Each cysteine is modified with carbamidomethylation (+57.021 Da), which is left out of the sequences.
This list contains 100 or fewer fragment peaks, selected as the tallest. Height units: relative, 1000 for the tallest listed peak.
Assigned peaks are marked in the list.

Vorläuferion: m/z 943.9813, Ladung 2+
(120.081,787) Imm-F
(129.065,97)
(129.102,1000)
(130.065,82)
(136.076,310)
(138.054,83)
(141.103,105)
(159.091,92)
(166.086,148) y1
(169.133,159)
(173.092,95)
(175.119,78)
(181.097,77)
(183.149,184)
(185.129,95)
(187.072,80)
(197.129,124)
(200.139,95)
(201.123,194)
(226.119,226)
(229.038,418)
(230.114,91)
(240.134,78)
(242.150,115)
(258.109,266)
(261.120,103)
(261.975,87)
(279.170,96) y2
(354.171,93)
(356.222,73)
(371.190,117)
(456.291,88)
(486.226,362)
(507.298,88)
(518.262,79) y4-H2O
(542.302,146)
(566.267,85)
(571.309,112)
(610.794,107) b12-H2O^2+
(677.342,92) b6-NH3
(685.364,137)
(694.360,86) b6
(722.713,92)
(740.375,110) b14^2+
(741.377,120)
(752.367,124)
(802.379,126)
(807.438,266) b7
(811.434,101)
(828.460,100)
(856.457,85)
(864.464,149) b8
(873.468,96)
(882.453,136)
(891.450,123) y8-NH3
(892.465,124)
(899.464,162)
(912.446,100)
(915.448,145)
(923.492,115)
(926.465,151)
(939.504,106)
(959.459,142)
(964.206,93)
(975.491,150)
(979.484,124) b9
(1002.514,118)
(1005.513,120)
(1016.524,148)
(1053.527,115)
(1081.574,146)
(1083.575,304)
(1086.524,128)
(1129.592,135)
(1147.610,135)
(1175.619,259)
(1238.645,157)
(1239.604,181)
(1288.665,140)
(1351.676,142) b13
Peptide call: KM[Oxidation]AVTFIGN[Deamidated]STAIQELF
Match confidence: 0.98
Precursor mass error: -0.8 ppm
Bond coverage: 8 of 16
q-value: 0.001
From protein: Tubulin beta chain (TUBB, P07437)
Residues: 362-378

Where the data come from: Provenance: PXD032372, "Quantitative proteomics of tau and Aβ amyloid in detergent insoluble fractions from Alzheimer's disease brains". Derived from Homo sapiens. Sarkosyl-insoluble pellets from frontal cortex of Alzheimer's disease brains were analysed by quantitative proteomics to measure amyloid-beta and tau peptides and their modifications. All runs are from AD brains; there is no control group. Sample conditions: material: frontal cortex; clinical group: Alzheimer's disease. The enzyme used for digestion was Lys-N. The instrument was Orbitrap Eclipse, and the fragmentation method was HCD.